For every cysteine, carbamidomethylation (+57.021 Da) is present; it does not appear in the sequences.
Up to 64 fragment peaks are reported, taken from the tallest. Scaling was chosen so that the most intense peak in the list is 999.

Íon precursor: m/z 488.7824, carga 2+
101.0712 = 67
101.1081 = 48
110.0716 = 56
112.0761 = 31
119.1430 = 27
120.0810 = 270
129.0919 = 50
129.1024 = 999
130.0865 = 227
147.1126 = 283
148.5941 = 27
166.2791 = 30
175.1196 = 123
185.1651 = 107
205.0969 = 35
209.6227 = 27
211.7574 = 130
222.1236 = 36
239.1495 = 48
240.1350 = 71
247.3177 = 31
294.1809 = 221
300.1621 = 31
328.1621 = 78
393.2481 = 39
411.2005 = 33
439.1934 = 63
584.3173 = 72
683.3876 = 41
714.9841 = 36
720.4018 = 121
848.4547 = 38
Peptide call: KQGGNVVFK - 0.99
Formula: C44H73N13O12
Theoretical neutral mass: 975.5502 Da
Bond coverage: 5 of 8
Observed mass: 975.550 Da
Peaks accounted for: y1-H2O at 129.1024, y1 at 147.1126, imm(F) at 120.0810, y1-NH3 at 130.0865, y2 at 294.1809, y7 at 720.4018, int. GGNV at 328.1621, b6 at 584.3173, b2-NH3 at 240.1350, imm(Q) at 101.0712, a1 at 101.1081, b2-H2O at 239.1495, b7 at 683.3876, y3 at 393.2481, y8 at 848.4547

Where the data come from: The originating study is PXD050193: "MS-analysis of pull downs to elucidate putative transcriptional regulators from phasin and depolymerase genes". The sample was taken from Cupriavidus necator H16. Sample details: strain: Re2058/pCB113 (derived from H16); material: promoter pull-down eluate from crude protein extract; medium: mineral salts medium with canola oil and urea; treatment: promoter DNA pull-down. The digestion used trypsin. The mass spectrometer used for acquisition was Q Exactive HF. Multiply charged fragments may be listed at their singly charged m/z, since the data were charge-deconvoluted.